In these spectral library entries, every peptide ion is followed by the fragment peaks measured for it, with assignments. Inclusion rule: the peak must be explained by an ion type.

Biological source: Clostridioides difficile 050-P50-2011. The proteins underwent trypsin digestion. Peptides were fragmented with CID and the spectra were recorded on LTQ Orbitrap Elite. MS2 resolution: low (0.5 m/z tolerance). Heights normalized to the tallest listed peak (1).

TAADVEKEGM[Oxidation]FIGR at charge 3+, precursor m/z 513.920
440.16 0.03 (b5-18)
458.11 0.03 (b5)
477.36 0.06 (y8^2)
541.97 0.12 (y9^2)
591.47 0.14 (y10^2)
648.82 0.16 (y11^2)
684.57 1.00 (y12^2)
720.07 0.04 (y13^2)
ID confidence: confident, 99%

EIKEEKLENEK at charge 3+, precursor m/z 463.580
316.89 0.23 (y5^2)
353.27 0.08 (b3-18)
380.83 0.14 (y6^2)
383.00 0.06 (y9^3)
390.21 0.12 (y3)
420.79 0.33 (y10^3)
426.96 0.14 (b7-18^2)
445.43 1.00 (y7^2)
457.67 0.70 (parent-18^3)
482.34 0.33 (b4-18)
483.34 0.11 (b4-18+i)
491.55 0.08 (b8-18^2)
509.95 0.16 (y8^2)
519.29 0.25 (y4)
520.36 0.06 (y4+i)
548.25 0.06 (b9-18^2)
574.09 0.17 (y9^2)
611.38 0.13 (b5-18)
622.12 0.39 (b10^2)
632.41 0.31 (y5)
633.44 0.10 (y5+i)
739.49 0.17 (b6-18)
740.53 0.06 (b6-18+i)
ID confidence: confident, 99%

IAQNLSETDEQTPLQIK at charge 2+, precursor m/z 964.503
540.39 0.14 (b5)
598.38 1.00 (y5)
699.54 0.57 (y6)
700.50 0.08 (y6+i)
739.41 0.12 (b7-17)
756.31 0.10 (b7)
827.51 0.12 (y7)
839.40 0.09 (b8-18)
872.67 0.24 (y15^2)
938.62 0.20 (y8-18)
1071.58 0.39 (y9)
1072.59 0.15 (y9+i)
1101.64 0.14 (b10)
1172.66 0.55 (y10)
1173.65 0.25 (y10+i)
1229.58 0.30 (b11)
1230.71 0.09 (b11+i)
1301.78 0.39 (y11)
1302.78 0.16 (y11+i)
1312.59 0.22 (b12-18)
1330.66 0.54 (b12)
1331.66 0.23 (b12+i)
1388.73 0.88 (y12)
1389.72 0.47 (y12+i)
1501.90 0.13 (y13)
1540.88 0.08 (b14)
1615.91 0.14 (y14)
1616.87 0.10 (y14+i)
1668.84 0.12 (b15)
ID confidence: confident, 99%

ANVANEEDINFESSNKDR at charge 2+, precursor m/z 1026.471
706.40 0.39 (y6)
728.40 0.19 (b7)
835.41 0.25 (y7)
843.45 0.24 (b8)
849.17 0.57 (y14^2)
884.42 0.47 (y15^2)
934.21 0.64 (y16^2)
939.60 0.20 (b9-17 or b17^2)
965.60 0.26 (y8-17)
982.56 0.46 (y8)
1096.61 1.00 (y9)
1097.64 0.31 (y9+i)
1209.65 0.67 (y10)
1210.70 0.44 (y10+i)
ID confidence: confident, 99%